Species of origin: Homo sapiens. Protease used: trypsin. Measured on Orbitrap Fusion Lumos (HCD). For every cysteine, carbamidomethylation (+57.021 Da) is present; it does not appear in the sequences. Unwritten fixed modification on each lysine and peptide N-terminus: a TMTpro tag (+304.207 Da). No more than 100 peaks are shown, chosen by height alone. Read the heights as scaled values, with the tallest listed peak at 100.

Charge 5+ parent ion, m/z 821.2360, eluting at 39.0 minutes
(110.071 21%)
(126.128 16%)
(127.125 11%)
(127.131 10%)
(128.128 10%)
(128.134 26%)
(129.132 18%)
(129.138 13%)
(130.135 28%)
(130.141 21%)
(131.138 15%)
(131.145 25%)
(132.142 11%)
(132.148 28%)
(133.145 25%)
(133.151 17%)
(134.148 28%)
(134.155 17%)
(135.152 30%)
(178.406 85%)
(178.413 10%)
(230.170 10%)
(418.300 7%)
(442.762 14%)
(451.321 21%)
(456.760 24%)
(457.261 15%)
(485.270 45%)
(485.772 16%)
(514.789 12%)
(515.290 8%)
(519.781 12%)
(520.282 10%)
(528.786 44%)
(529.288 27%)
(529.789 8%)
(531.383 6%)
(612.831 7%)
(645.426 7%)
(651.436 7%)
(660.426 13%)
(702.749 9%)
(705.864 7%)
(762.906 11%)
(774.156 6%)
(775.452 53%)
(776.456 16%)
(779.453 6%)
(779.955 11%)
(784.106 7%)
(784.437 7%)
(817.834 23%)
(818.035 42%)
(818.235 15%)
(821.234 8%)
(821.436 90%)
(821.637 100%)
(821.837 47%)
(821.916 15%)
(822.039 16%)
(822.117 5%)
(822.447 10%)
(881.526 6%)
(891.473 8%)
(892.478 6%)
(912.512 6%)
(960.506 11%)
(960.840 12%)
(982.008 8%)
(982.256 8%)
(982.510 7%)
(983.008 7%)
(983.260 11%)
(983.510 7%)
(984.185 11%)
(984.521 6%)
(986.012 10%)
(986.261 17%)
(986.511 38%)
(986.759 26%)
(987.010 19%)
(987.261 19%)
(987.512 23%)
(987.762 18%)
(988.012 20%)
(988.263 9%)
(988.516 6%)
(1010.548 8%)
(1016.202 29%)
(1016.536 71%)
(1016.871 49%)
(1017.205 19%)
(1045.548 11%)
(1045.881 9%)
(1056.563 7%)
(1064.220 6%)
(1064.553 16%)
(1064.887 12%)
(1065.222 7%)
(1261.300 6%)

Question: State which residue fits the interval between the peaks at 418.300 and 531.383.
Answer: Measured gap 113.083 versus residue mass 113.084: a match to leucine or isoleucine (L/I).

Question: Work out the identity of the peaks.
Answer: 451.321 y1 | 651.436 y3 | 881.526 y5 | 779.453 y8++ | 1016.202 y19+++ | 1064.220 y21+++ | 418.300 b1 | 531.383 b2 | 660.426 b3 | 775.452 b4 | 912.512 b5 | 456.760 b5++ | 485.270 b6++ | 1056.563 b7 | 528.786 b7++ | 612.831 b9++ | 705.864 b11++ | 519.781 b7-H2O++ | 817.834 precursor-NH3^5 | 821.234 precursor^5 | 110.071 Imm-H | 126.128 tag reporter | 127.125 tag reporter | 127.131 tag reporter | 128.128 tag reporter | 128.134 tag reporter | 129.132 tag reporter | 129.138 tag reporter | 130.135 tag reporter | 130.141 tag reporter | 131.138 tag reporter | 131.145 tag reporter | 132.142 tag reporter | 132.148 tag reporter | 133.145 tag reporter | 133.151 tag reporter | 134.148 tag reporter | 134.155 tag reporter | 135.152 tag reporter | 457.261 b5++ M+1 | 485.772 b6++ M+1 | 520.282 b7-H2O++ M+1 | 529.288 b7++ M+1 | 529.789 b7++ M+2 | 776.456 b4 M+1 | 779.955 y8++ M+1 | 818.035 precursor-NH3^5 M+1 | 818.235 precursor-NH3^5 M+2 | 1016.536 y19+++ M+1 | 1016.871 y19+++ M+2 | 1017.205 y19+++ M+3 | 1064.553 y21+++ M+1 | 1064.887 y21+++ M+2 | 1065.222 y21+++ M+3

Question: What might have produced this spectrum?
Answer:
1. ILEDHGSPAGEIDDEDKDKDETETVK (99%)

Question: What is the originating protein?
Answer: Pericentriolar material 1 protein (PCM1, Q15154), residues 1724 to 1749.

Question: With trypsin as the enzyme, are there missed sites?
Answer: 2, C-terminal to K17 and K19.

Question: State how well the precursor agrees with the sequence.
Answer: Calc. m/z 821.2350, error +1.3 ppm.

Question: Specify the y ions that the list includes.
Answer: y1, y3, y5, y8, y19 and y21.